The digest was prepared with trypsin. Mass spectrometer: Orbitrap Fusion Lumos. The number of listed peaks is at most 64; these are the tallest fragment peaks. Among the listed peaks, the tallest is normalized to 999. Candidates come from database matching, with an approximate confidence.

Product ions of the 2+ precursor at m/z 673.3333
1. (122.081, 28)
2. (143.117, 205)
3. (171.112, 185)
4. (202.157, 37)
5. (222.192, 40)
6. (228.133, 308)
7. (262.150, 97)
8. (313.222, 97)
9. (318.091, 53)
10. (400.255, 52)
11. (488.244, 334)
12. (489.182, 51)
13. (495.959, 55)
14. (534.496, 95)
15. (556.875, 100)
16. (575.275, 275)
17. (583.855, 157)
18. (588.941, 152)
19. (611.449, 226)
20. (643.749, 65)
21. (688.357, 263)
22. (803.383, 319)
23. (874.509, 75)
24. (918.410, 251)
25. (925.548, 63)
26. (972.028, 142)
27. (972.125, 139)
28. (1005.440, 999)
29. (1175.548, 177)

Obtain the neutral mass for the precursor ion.
With 1.00728 as the proton mass, (m/z − 1.00728) × 2 = 1344.652 Da.

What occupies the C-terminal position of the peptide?
That is arginine (R).

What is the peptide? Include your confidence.
GLGLSDDLSPESR
Estimated probability: 0.99
Not ruled out: none in contention

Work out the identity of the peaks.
{"a2": 143.12, "b2": 171.11, "b3": 228.13, "y2": 262.15, "internal SDD": 318.09, "y4": 488.24, "y5": 575.28, "y6": 688.36, "y7": 803.38, "y8": 918.41, "y9": 1005.44, "y11": 1175.55}

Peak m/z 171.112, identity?
The signal at m/z 171.112 corresponds to b2, namely the first 2 residues (GL), charge 1+.

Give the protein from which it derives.
RuvB-like helicase (SS50377_11704, V6M489), residues 16 to 28.